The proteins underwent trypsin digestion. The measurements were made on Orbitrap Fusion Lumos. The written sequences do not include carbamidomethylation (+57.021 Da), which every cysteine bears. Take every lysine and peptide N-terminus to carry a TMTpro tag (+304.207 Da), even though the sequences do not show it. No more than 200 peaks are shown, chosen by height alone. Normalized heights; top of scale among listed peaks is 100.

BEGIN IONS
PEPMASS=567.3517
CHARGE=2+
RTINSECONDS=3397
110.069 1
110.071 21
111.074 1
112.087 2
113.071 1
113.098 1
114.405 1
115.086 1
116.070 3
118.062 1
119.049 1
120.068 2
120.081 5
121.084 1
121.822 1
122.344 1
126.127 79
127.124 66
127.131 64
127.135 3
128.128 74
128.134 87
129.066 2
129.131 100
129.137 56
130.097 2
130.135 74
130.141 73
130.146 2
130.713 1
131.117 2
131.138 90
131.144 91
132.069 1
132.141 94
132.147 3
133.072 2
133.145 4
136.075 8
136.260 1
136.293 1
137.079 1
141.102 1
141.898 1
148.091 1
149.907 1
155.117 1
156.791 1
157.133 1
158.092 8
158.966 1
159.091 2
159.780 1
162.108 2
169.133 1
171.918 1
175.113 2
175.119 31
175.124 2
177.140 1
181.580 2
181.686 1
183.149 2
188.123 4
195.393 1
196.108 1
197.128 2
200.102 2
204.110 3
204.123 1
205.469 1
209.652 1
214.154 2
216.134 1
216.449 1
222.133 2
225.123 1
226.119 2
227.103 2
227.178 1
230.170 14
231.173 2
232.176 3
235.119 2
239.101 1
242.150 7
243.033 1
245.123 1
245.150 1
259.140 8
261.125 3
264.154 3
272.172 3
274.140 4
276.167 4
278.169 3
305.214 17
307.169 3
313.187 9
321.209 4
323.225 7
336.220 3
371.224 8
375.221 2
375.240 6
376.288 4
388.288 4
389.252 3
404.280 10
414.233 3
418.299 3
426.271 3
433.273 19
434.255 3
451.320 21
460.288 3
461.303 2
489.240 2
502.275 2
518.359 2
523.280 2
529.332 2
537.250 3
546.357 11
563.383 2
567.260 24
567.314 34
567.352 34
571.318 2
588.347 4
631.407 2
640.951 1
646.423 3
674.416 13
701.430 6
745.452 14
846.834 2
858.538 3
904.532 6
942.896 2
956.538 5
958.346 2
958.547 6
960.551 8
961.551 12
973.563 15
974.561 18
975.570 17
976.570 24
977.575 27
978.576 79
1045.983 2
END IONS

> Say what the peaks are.
175.119 (y(1) +R), 276.167 (y(2) +T), 389.252 (y(3) +L), 460.288 (y(4) +A), 588.347 (y(5) +Q), 701.430 (y(6) +L), 433.273 (b(1) +Q), 546.357 (b(2) +L), 674.416 (b(3) +Q), 745.452 (b(4) +A), 858.538 (b(5) +L), 158.092 (y(1)-NH3), 259.140 (y(2)-NH3), 222.133 (y(4)-NH3++), 571.318 (y(5)-NH3), 529.332 (b(2)-NH3), 518.359 (a(2)), 646.423 (a(3)), 567.352 (parent++), 313.187 (internal-LQA), 414.233 (internal-QALT), 426.271 (internal-LQAL), 112.087 (immonium R-NH3), 305.214 (tag ion), 126.127 (reporter), 127.124 (reporter), 127.131 (reporter), 127.135 (reporter), 128.128 (reporter), 128.134 (reporter), 129.131 (reporter), 129.137 (reporter), 130.135 (reporter), 130.141 (reporter), 130.146 (reporter), 131.138 (reporter), 131.144 (reporter), 132.141 (reporter), 132.147 (reporter), 133.145 (reporter)

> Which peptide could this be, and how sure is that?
{"QLQALTR": "99%"}

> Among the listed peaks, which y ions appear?
y1, y2, y3, y4, y5 and y6.